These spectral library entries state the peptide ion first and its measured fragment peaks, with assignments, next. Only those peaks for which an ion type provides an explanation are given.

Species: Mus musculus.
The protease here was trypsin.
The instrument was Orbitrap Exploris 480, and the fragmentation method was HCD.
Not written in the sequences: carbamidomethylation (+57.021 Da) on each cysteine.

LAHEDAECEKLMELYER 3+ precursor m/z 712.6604
<peaks>
110.071, 96 (imm(H))
133.043, 18 (imm(C(cam)))
136.075, 38 (imm(Y))
157.133, 13 (a2)
175.119, 38 (y1)
209.104, 15 (internal AH)
267.108, 19 (internal HE)
322.187, 28 (b3)
467.226, 16 (y3)
580.308, 35 (y4)
651.289, 33 (y15+++)
709.349, 54 (y5)
766.332, 20 (b7)
785.868, 12 (y12++)
840.391, 100 (y6)
843.387, 18 (y13++)
907.901, 23 (y14++)
953.477, 83 (y7)
976.428, 15 (y15++)
1055.406, 14 (b9)
1081.570, 21 (y8)
</peaks>
Posterior probability: 0.99

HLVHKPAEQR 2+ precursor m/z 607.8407
<peaks>
110.071, 100 (imm(H))
158.093, 3 (y1-NH3)
175.119, 13 (y1)
223.155, 69 (a2)
237.136, 3 (internal VH)
251.150, 57 (b2)
266.161, 5 (internal HK)
303.178, 4 (y2)
332.208, 8 (b3-H2O)
350.221, 4 (b3)
600.308, 13 (y5)
728.409, 6 (y6)
865.470, 12 (y7)
</peaks>
Posterior probability: 0.99

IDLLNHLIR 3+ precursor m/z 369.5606
<peaks>
110.071, 18 (imm(H))
175.119, 30 (y1)
199.180, 16 (internal LL-CO)
201.123, 100 (a2)
227.174, 5 (internal LL)
228.133, 4 (internal LN)
229.118, 42 (b2)
251.150, 6 (internal HL)
252.109, 10 (internal NH)
269.676, 26 (y4++)
288.203, 21 (y2)
318.184, 11 (y5-NH3++)
326.697, 24 (y5++)
342.201, 4 (b3)
365.192, 16 (internal LNH)
374.726, 17 (y6-NH3++)
383.239, 20 (y6++)
401.286, 32 (y3)
431.267, 5 (y7-NH3++)
439.781, 9 (y7++)
478.273, 7 (internal LLNH)
488.782, 6 (y8-NH3++)
497.295, 14 (y8++)
521.319, 4 (y4-NH3)
538.345, 47 (y4)
635.361, 17 (y5-NH3)
652.388, 88 (y5)
748.446, 12 (y6-NH3)
765.472, 50 (y6)
</peaks>
Posterior probability: 0.99

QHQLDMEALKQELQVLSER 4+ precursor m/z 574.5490
<peaks>
110.071, 21 (imm(H))
175.119, 42 (y1)
201.123, 15 (internal LS)
248.114, 11 (b2-H2O)
249.097, 18 (b2-NH3)
258.108, 11 (internal QE)
266.124, 14 (b2)
377.157, 18 (b3-NH3)
391.194, 72 (y3)
394.181, 9 (b3)
499.291, 9 (internal LKQE)
504.277, 100 (y4)
603.346, 73 (y5)
605.262, 24 (b5-NH3)
622.292, 13 (b5)
653.321, 11 (b11-NH3++)
714.379, 18 (y6-NH3)
717.345, 9 (b12-H2O++)
717.840, 17 (b12-NH3++)
731.404, 29 (y6)
865.351, 12 (b7-NH3)
936.389, 19 (b8-NH3)
953.413, 10 (b8)
1048.483, 12 (b9-H2O)
1049.475, 15 (b9-NH3)
1066.496, 17 (b9)
</peaks>
Posterior probability: 0.99

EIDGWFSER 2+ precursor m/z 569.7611
<peaks>
120.081, 100 (imm(F))
159.091, 32 (imm(W))
175.119, 36 (y1)
215.139, 55 (a2)
225.123, 8 (b2-H2O)
243.134, 11 (b2)
340.146, 7 (b3-H2O)
391.193, 19 (y3)
538.261, 47 (y4)
724.341, 13 (y5)
781.360, 32 (y6)
896.388, 42 (y7)
</peaks>
Posterior probability: 0.99